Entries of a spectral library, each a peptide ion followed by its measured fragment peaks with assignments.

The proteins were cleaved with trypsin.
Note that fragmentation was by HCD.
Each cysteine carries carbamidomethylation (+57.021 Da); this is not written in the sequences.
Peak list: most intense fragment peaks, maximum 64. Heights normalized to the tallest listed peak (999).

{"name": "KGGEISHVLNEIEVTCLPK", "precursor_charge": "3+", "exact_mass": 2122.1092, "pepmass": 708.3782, "ms2": [[157.133, 128], [216.113, 164], [226.155, 128, "y2-H2O"], [244.093, 139, "int(NE)"], [244.108, 222], [244.165, 696, "y2"], [272.172, 176], [341.188, 254], [343.234, 123], [346.180, 120, "b7-H2O 2+"], [355.185, 853, "b7 2+"], [357.177, 162, "int(LNE)"], [357.250, 129, "y3"], [390.722, 120], [404.719, 515, "b8 2+"], [456.264, 119], [461.262, 218, "b9 2+"], [470.298, 111], [517.280, 125, "y4"], [518.283, 408, "b10 2+"], [568.806, 181], [569.296, 113], [572.303, 180, "b6"], [574.292, 140, "b11-NH3 2+"], [582.804, 754, "b11 2+"], [599.340, 105], [618.328, 373, "y5"], [625.349, 118], [639.346, 214, "b12 2+"], [680.337, 130], [691.353, 134, "b7-H2O"], [695.355, 128, "b13-NH3 2+"], [702.703, 110, "p-NH3 3+"], [703.867, 356, "b13 2+"], [705.853, 148], [717.396, 386, "y6"], [753.401, 118, "b14 2+"], [808.431, 448, "b8"], [810.921, 709, "y14-H2O 2+"], [813.388, 112], [816.497, 340], [828.425, 126, "y7-H2O"], [828.914, 161], [837.423, 179], [837.924, 239], [846.439, 999, "y7"], [861.444, 189], [869.930, 150], [870.431, 176], [911.520, 642], [921.515, 190, "b9"], [934.450, 111], [940.480, 230, "b17 2+"], [945.540, 177], [959.522, 493, "y8"], [968.481, 126], [969.970, 191], [998.014, 171, "y18 2+"], [1058.624, 130], [1088.565, 280, "y9"], [1101.583, 183], [1164.600, 142, "b11"], [1202.608, 592, "y10"], [1315.691, 360, "y11"]]}
Confidence: 99%

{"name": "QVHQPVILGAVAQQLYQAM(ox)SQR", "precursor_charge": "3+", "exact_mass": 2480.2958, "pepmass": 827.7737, "ms2": [[171.113, 58, "int(LG)"], [175.119, 113, "y1"], [178.317, 166], [200.103, 109, "int(AQ)"], [207.113, 268], [216.098, 108, "int(SQ)"], [235.107, 160], [242.150, 80, "int(QL)"], [257.124, 73, "int(QQ)"], [299.171, 64, "int(VAQ)"], [303.177, 59, "y2"], [328.161, 89, "int(AQQ)"], [331.125, 66], [349.151, 90], [390.209, 263, "y3"], [465.761, 79], [476.225, 77, "b4-NH3"], [486.785, 235, "b9 2+"], [493.252, 148, "b4"], [494.188, 56], [501.339, 80], [521.250, 148], [522.303, 331, "b10 2+"], [565.225, 75], [571.838, 118, "b11 2+"], [607.356, 64, "b12 2+"], [608.282, 400, "y5"], [630.382, 177], [689.373, 125, "b6"], [719.314, 62, "y6-NH3"], [735.414, 112, "b14 2+"], [736.340, 447, "y6"], [743.466, 191], [785.432, 64, "b7-NH3"], [802.457, 229, "b7"], [814.503, 573], [882.379, 61, "y7-NH3"], [899.403, 999, "y7"], [915.540, 155, "b8"], [927.586, 350], [930.514, 62], [943.491, 85], [972.561, 122, "b9"], [1012.487, 610, "y8"], [1026.575, 110, "b10-NH3"], [1043.599, 508, "b10"], [1057.545, 58], [1090.650, 307], [1114.569, 98], [1123.521, 98, "y9-NH3"], [1125.644, 61, "b11-NH3"], [1140.545, 442, "y9"], [1142.667, 211, "b11"], [1196.681, 59, "b12-NH3"], [1205.676, 274], [1213.704, 175, "b12"], [1251.578, 121, "y10-NH3"], [1268.603, 371, "y10"], [1306.723, 183], [1322.614, 87, "y11-NH3"], [1339.640, 347, "y11"], [1341.762, 58, "b13"], [1420.766, 132], [1438.707, 57, "y12"]]}
Confidence: 99%

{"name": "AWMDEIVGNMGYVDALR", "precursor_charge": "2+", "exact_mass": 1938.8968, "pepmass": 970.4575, "ms2": [[159.091, 49, "imm W"], [169.097, 28], [175.119, 67, "y1"], [178.318, 246], [187.086, 74], [216.098, 43], [230.129, 79, "a2"], [245.077, 38, "int(DE)"], [247.074, 34, "int(MD)"], [258.123, 270, "b2"], [298.139, 30], [304.132, 42], [326.187, 31], [358.160, 43, "int(DEI)"], [359.240, 140, "y3"], [376.117, 104, "int(MDE)"], [389.164, 31, "b3"], [419.348, 151], [433.154, 31, "int(WMD)"], [444.318, 29], [447.154, 34], [474.267, 65, "y4"], [476.181, 102], [489.201, 41, "int(MDEI)"], [502.193, 28], [504.190, 55, "b4"], [515.416, 41], [547.217, 35], [550.305, 95], [560.237, 31], [573.335, 49, "y5"], [605.239, 47, "a5"], [615.223, 28, "b5-H2O"], [615.278, 31], [616.365, 32], [630.255, 143], [633.233, 107, "b5"], [648.265, 41], [701.296, 33], [718.322, 47, "a6"], [736.398, 56, "y6"], [743.339, 72], [746.316, 66, "b6"], [793.420, 221, "y7"], [882.430, 31], [907.487, 60], [924.459, 128, "y8"], [994.516, 60], [1038.502, 149, "y9"], [1078.498, 52, "y10-NH3"], [1081.551, 248], [1095.523, 999, "y10"], [1099.598, 37], [1177.564, 49, "y11-NH3"], [1180.618, 210], [1185.080, 29], [1194.591, 804, "y11"], [1293.700, 77], [1307.674, 261, "y12"], [1394.749, 120], [1410.654, 27], [1436.714, 99, "y13"], [1551.743, 213, "y14"], [1682.782, 113, "y15"]]}
Confidence: 99%

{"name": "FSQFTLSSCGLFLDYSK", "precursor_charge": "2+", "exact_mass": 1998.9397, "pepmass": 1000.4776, "ms2": [[178.319, 345], [183.149, 143], [211.144, 78], [216.097, 118, "int(SQ)"], [226.118, 110], [231.112, 78], [234.144, 168, "y2"], [273.119, 168], [298.176, 110], [344.195, 100], [345.155, 292, "b3-H2O"], [359.171, 94], [363.166, 242, "b3"], [372.187, 79], [397.207, 224, "y3"], [446.203, 124], [464.286, 123], [510.234, 92, "b4"], [512.234, 311, "y4"], [531.289, 88], [568.315, 79], [593.271, 114, "b5-H2O"], [602.325, 107], [625.318, 264, "y5"], [731.368, 155], [738.421, 177], [772.387, 339, "y6"], [846.394, 183], [850.801, 302], [851.135, 396], [851.469, 209], [886.436, 84], [942.491, 240, "y8"], [952.536, 79], [959.478, 142], [971.938, 114], [1028.481, 82], [1088.521, 103], [1102.522, 249, "y9"], [1121.577, 144], [1122.585, 256], [1174.532, 208], [1189.554, 455, "y10"], [1221.652, 188], [1222.652, 215], [1231.077, 83], [1248.549, 187], [1258.577, 78, "y11-H2O"], [1274.590, 188], [1276.585, 999, "y11"], [1331.129, 91], [1376.613, 92], [1379.658, 150], [1385.719, 104], [1389.669, 486, "y12"], [1429.757, 176], [1467.834, 88], [1490.717, 519, "y13"], [1498.757, 89], [1499.760, 176], [1628.802, 207], [1637.783, 227, "y14"], [1706.740, 289], [1805.810, 98]]}
Confidence: 99%

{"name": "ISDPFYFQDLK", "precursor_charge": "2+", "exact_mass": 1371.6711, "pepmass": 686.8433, "ms2": [[120.081, 302, "imm F"], [129.102, 332, "y1-H2O"], [136.076, 88, "imm Y"], [147.113, 134, "y1"], [157.097, 146], [159.092, 169], [173.128, 193, "a2"], [175.119, 65], [178.320, 238], [183.113, 84, "b2-H2O"], [185.092, 80, "int(DP-CO)"], [201.123, 210, "b2"], [213.087, 114, "int(DP)"], [217.133, 146, "int(PF-CO)"], [228.134, 79], [229.118, 112, "int(DL)"], [233.165, 178], [245.128, 133, "int(PF)"], [260.197, 196, "y2"], [261.159, 61], [272.124, 329], [289.162, 73], [298.140, 155, "b3-H2O"], [311.171, 115], [314.134, 85], [316.150, 135, "b3"], [343.198, 118], [360.155, 100, "int(DPF)"], [371.192, 155], [375.224, 88, "y3"], [391.161, 59, "int(FQD)"], [408.191, 90, "int(PFY)"], [418.204, 72], [454.192, 67], [462.256, 63], [472.204, 103], [492.771, 56], [503.282, 113, "y4"], [529.271, 360, "y8 2+"], [554.224, 78, "int(YFQD)"], [604.268, 370], [650.350, 412, "y5"], [672.392, 374], [683.322, 59, "int(PFYFQ)"], [732.355, 57], [773.440, 173], [782.367, 112], [790.347, 419], [798.345, 191, "int(PFYFQD)"], [813.413, 530, "y6"], [874.487, 415], [901.380, 56], [919.389, 320], [960.481, 330, "y7"], [984.535, 105], [985.520, 179], [1002.545, 263], [1018.458, 98], [1057.534, 999, "y8"], [1132.500, 92], [1172.561, 238, "y9"], [1216.640, 150], [1259.592, 326, "y10"], [1328.620, 121]]}
Confidence: 99%